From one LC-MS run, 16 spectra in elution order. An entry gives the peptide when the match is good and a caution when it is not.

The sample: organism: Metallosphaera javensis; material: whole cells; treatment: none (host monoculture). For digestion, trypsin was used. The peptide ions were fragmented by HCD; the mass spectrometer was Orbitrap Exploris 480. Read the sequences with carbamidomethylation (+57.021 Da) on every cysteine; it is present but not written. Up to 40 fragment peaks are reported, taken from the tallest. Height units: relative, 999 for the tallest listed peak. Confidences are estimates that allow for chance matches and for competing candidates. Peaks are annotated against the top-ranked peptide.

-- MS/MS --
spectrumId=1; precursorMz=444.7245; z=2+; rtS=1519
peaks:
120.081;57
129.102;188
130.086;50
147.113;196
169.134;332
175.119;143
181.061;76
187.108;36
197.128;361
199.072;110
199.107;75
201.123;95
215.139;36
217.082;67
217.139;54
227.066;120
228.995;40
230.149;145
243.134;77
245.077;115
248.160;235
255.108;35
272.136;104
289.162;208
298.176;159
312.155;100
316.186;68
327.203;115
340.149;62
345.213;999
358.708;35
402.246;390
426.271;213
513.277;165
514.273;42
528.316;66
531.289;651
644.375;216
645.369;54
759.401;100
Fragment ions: 175.119 = y1; 289.162 = y2; 402.246 = y3; 531.289 = y4; 644.375 = y5; 759.401 = y6; 245.077 = b2; 272.136 = y2-17; 513.277 = y4-18; 227.066 = b2-18; 340.149 = b3-18; 217.082 = a2
Top hit: EDIEINR, probability 99%
Precursor error: -0.5 ppm; Bond coverage: 6 of 6; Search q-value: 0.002

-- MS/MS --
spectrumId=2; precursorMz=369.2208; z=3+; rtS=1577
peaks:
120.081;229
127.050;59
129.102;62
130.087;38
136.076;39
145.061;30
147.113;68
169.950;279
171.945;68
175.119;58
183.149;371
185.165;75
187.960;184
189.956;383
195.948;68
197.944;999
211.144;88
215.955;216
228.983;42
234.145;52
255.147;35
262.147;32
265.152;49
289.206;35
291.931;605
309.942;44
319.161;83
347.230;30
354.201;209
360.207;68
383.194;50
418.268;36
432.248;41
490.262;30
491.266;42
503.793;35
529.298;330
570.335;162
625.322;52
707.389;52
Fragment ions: 175.119 = y1; 570.335 = y6; 707.389 = y7; 354.201 = y7^2+; 503.793 = y10^2+; 255.147 = y2-17; 185.165 = a2
Top hit: VLSVHGGAIPR, probability 70% or anything else, probability 30%

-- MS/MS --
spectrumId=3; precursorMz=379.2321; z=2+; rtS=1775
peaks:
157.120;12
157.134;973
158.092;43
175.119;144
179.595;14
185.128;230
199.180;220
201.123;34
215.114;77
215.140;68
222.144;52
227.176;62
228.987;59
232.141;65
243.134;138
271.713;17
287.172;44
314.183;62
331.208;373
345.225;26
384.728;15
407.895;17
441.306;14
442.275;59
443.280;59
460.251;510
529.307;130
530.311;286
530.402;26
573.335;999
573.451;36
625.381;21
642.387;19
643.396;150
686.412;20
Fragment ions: 175.119 = y1; 232.141 = y2; 331.208 = y3; 460.251 = y4; 573.335 = y5; 287.172 = y5^2+; 185.128 = b2; 158.092 = y1-17; 215.114 = y2-17; 314.183 = y3-17; 157.134 = a2; 199.180 = II-28 internal; 215.140 = IE-28 internal; 227.176 = II internal; 243.134 = IE internal
Top hit: AIIEVGR, probability 95%
Precursor error: +0.3 ppm; Bond coverage: 5 of 6; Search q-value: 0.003

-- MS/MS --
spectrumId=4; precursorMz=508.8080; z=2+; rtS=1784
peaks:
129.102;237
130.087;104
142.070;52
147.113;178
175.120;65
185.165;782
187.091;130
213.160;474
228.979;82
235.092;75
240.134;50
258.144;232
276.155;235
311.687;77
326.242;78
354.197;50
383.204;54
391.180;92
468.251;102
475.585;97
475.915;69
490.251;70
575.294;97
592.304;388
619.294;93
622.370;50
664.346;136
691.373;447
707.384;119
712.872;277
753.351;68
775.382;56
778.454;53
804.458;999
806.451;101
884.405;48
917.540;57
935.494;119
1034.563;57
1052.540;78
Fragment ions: 175.120 = y1; 592.304 = y5; 691.373 = y6; 804.458 = y7; 917.540 = y8; 213.160 = b2; 326.242 = b3; 185.165 = a2
Top hit: VILVTNTTR, probability 90%
Precursor error: -1.1 ppm; Bond coverage: 5 of 8; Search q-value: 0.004

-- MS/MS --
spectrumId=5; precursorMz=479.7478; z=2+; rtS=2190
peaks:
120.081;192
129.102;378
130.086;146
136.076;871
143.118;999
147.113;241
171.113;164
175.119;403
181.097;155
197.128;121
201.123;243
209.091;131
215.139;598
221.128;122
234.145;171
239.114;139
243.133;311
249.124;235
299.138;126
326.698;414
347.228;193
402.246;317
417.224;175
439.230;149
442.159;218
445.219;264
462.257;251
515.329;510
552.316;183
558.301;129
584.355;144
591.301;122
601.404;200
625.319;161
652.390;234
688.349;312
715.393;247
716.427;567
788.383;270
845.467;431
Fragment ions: 147.113 = y1; 234.145 = y2; 347.228 = y3; 462.257 = y4; 625.319 = y5; 788.383 = y6; 171.113 = b2; 129.102 = y1-18; 130.086 = y1-17; 143.118 = a2; 442.159 = YYD internal; 136.076 = imm(Y)
Top hit: GIYYDLSK, probability 98%
Precursor error: +0.3 ppm; Bond coverage: 6 of 7; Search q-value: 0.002

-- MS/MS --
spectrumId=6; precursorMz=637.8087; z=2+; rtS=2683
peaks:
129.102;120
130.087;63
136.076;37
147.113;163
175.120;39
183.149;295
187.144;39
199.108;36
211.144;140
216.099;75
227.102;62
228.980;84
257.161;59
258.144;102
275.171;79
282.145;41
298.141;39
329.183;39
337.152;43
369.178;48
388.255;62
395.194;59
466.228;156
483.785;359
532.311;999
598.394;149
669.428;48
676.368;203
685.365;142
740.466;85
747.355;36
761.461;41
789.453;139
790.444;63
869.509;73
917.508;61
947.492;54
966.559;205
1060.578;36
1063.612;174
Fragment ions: 147.113 = y1; 747.355 = y7; 129.102 = y1-18; 130.087 = y1-17; 258.144 = a3
Top hit: GDLEIAVEDGEK, probability 60% or anything else, probability 40%

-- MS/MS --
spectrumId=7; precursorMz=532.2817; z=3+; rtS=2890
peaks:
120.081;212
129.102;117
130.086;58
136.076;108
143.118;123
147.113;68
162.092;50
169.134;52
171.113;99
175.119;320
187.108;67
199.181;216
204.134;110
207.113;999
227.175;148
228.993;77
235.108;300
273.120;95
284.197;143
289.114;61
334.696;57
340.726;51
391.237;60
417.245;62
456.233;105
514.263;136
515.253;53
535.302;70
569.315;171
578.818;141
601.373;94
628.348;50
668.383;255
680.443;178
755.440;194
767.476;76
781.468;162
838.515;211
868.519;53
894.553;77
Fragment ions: -
Top hit: unknown

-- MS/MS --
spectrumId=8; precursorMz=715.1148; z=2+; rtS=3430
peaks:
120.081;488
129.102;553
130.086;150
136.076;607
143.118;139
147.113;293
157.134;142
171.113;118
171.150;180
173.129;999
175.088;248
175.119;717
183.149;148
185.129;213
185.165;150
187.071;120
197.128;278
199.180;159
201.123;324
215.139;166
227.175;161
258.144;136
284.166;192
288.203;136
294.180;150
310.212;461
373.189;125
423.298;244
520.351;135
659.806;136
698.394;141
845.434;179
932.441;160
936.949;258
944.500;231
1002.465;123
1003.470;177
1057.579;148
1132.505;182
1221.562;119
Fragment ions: -
Top hit: no reliable match

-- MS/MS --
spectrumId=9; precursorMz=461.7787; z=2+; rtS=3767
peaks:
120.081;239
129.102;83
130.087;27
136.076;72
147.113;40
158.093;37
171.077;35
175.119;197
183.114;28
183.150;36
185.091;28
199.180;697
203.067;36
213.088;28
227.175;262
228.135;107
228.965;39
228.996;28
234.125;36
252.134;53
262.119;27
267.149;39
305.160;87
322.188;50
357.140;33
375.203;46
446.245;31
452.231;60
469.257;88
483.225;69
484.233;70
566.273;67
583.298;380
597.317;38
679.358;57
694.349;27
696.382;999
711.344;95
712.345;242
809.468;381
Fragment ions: 175.119 = y1; 322.188 = y2; 469.257 = y3; 583.298 = y4; 696.382 = y5; 809.468 = y6; 227.175 = b2; 158.093 = y1-17; 305.160 = y2-17; 452.231 = y3-17; 566.273 = y4-17; 679.358 = y5-17; 199.180 = a2; 228.135 = LN internal; 234.125 = NF-28 internal; 262.119 = NF internal; 375.203 = LNF internal; 120.081 = imm(F)
Top hit: ILLNFFR, probability 95%
Precursor error: -0.8 ppm; Bond coverage: 6 of 6; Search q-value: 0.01

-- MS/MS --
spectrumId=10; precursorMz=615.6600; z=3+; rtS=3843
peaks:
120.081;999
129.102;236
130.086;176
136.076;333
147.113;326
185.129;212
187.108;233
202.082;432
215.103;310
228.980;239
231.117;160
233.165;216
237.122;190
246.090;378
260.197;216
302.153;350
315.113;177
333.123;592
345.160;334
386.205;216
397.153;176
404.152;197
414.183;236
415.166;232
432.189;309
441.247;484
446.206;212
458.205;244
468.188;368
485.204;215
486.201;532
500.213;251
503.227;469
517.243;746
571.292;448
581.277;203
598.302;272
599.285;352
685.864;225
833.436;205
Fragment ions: -
Top hit: no peptide assigned

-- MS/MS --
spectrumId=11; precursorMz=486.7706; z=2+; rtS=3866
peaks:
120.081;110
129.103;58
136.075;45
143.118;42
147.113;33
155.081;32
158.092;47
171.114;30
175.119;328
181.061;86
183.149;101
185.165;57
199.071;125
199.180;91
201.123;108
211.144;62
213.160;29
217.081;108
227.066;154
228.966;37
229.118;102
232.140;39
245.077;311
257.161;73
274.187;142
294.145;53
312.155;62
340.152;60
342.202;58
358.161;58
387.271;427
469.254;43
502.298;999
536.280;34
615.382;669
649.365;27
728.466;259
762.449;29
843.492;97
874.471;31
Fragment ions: 175.119 = y1; 274.187 = y2; 387.271 = y3; 502.298 = y4; 615.382 = y5; 728.466 = y6; 843.492 = y7; 245.077 = b2; 358.161 = b3; 158.092 = y1-17; 257.161 = y2-17; 227.066 = b2-18; 340.152 = b3-18; 217.081 = a2; 185.165 = LV-28 internal; 201.123 = DL-28 internal; 213.160 = LV internal; 229.118 = DL internal; 342.202 = DLL internal
Top hit: EDLLDLVR, probability 80% or EDLIDLVR, probability 20%
These differ only by I and L, which have the same mass.

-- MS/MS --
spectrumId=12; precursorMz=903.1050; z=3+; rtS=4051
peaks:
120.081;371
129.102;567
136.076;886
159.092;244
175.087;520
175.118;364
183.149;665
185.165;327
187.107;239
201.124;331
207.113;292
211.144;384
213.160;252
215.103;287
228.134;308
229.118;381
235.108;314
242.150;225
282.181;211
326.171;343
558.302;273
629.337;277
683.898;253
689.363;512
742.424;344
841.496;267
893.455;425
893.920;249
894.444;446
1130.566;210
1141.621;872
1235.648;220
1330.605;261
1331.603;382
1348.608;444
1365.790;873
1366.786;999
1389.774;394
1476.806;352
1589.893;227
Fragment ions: -
Top hit: not identified

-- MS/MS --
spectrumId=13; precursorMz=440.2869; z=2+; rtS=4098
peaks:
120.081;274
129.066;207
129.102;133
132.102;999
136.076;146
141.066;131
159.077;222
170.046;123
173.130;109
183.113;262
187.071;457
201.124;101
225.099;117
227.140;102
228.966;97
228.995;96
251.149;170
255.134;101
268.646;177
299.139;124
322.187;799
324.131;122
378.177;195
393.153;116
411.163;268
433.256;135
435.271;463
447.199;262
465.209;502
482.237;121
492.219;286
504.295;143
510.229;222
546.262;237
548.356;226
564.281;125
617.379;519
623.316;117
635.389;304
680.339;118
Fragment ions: 132.102 = y1; 322.187 = b3; 435.271 = b4; 548.356 = b5; 635.389 = b6; 617.379 = b6-18
Top hit: AIHLLSLL, probability 85% or anything else, probability 15%
Precursor error: +0.4 ppm; Bond coverage: 5 of 7; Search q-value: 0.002

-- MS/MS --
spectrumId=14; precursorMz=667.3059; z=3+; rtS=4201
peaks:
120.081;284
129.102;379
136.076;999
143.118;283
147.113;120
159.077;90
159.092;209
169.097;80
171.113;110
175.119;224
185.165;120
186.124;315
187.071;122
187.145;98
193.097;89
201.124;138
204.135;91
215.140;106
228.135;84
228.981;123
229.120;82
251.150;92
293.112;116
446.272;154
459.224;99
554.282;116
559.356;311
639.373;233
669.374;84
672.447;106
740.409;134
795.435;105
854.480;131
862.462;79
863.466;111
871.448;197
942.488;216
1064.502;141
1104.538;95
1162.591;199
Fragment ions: -
Top hit: not identified

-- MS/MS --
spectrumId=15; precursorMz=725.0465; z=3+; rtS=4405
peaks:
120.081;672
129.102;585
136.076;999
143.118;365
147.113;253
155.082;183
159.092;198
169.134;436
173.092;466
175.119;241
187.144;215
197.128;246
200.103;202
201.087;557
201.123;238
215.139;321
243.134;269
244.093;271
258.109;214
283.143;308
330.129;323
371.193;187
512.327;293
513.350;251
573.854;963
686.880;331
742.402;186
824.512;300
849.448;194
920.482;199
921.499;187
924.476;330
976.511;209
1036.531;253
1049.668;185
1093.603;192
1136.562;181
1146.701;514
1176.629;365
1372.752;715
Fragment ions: 175.119 = y1; 849.448 = y7; 920.482 = y8; 1136.562 = y10; 924.476 = b8; 120.081 = imm(F); 136.076 = imm(Y)
Top hit: RFLMVGYGLSEADVEAFIR, probability 60% or anything else, probability 40%

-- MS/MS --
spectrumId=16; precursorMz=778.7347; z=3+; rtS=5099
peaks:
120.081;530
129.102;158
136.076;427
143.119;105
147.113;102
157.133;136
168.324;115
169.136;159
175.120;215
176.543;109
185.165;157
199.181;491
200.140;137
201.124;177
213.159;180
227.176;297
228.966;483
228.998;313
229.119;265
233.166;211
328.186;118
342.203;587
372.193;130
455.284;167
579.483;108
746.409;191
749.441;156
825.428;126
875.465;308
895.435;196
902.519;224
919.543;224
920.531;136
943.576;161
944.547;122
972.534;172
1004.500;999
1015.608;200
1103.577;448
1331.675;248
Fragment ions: -
Top hit: unassigned